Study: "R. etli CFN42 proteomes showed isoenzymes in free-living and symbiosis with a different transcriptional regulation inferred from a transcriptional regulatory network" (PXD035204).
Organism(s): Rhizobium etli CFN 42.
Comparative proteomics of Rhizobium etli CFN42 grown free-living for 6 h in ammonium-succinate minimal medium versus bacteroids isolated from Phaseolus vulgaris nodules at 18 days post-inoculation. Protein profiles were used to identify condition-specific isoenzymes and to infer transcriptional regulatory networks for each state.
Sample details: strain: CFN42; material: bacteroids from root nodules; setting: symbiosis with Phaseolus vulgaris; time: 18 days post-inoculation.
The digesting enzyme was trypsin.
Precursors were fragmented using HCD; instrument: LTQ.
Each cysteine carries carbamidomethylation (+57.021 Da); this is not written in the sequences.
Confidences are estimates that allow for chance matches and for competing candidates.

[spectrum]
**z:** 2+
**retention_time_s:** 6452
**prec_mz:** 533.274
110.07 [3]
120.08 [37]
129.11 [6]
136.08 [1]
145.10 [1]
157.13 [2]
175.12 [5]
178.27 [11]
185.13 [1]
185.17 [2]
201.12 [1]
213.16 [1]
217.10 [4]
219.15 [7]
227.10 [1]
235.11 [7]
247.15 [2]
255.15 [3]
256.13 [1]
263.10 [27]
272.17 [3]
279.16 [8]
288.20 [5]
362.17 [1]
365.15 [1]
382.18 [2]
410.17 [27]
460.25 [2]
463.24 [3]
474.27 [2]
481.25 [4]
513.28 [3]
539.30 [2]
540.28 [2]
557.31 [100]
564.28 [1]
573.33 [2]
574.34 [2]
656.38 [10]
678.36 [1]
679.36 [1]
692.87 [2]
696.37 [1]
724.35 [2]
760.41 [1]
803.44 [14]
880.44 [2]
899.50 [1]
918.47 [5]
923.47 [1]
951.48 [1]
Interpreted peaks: [(175.12, "y1"), (272.17, "y2"), (460.25, "y4"), (557.31, "y5"), (279.16, "y5++"), (656.38, "y6"), (803.44, "y7"), (918.47, "y8"), (263.10, "b2"), (410.17, "b3"), (255.15, "y2-NH3"), (539.30, "y5-H2O"), (540.28, "y5-NH3"), (235.11, "a2"), (382.18, "a3"), (219.15, "internal-FV-CO"), (247.15, "internal-FV"), (362.17, "internal-DFV"), (120.08, "imm F")]
Top hit: FDFVPSTPR
Assignment confidence: near certain, 99%
Competing matches: nothing close
Mods: none; Bonds covered: 7 of 8; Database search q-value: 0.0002; From protein: Cyclic di-GMP-binding protein (celB, Q2K9Z0)